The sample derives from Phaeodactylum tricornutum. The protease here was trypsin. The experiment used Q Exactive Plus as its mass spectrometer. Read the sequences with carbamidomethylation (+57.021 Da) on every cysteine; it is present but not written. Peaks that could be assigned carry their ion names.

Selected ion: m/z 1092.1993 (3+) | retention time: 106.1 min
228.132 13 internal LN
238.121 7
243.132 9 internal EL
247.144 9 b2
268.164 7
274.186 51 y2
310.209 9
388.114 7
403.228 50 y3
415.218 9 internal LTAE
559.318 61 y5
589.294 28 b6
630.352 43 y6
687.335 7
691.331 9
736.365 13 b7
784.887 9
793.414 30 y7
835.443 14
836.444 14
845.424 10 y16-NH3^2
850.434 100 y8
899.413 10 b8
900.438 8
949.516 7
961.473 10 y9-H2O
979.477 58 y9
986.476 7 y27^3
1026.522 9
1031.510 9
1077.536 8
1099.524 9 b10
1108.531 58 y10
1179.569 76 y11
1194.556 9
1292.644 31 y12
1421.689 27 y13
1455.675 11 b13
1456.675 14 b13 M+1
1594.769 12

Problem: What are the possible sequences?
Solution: FVADGVFYAELNELLTAELAEEGYAGVEVR (prob. 0.90)